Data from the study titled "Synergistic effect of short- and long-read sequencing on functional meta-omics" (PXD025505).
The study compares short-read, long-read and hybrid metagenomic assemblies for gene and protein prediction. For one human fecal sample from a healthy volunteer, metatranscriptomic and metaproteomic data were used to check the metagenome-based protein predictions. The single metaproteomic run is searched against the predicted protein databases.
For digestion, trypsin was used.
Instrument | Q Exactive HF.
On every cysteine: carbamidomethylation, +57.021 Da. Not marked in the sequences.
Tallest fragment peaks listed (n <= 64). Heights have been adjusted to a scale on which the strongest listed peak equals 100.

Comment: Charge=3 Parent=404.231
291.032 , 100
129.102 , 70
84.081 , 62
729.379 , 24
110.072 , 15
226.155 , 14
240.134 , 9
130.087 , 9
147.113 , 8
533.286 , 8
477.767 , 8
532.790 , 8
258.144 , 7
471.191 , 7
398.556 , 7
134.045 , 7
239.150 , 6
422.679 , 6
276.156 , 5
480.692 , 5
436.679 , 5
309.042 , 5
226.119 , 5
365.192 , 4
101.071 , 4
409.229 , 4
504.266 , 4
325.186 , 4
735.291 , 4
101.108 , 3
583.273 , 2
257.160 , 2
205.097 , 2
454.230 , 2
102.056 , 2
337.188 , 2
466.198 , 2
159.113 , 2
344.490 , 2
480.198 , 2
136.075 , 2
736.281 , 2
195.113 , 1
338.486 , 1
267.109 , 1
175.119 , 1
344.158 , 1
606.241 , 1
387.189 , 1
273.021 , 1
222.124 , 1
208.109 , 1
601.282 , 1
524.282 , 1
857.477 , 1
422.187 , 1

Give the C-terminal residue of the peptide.
K = lysine.

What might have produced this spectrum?
1. KQPKPQVEEK - secure

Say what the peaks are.
84.081 (Imm-K-NH3) | 101.071 (Imm-Q) | 101.108 (a1) | 102.056 (Imm-E) | 129.102 (y1-H2O) | 130.087 (y1-NH3) | 147.113 (y1) | 239.150 (b2-H2O) | 240.134 (b2-NH3) | 257.160 (b2) | 258.144 (y2-H2O) | 276.156 (y2) | 325.186 (int PQV) | 337.188 (b3-NH3) | 365.192 (y6++) | 387.189 (y3-H2O) | 398.556 (parent-NH3+++) | 454.230 (int PQVE) | 477.767 (y8++) | 504.266 (y4) | 524.282 (b9-NH3++) | 532.790 (b9++) | 533.286 (y9-NH3++) | 583.273 (int PQVEE) | 729.379 (y6) | 857.477 (y7)

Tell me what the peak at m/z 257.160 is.
It is b2 at m/z 257.160: the first 2 residues (KQ), charge 1+.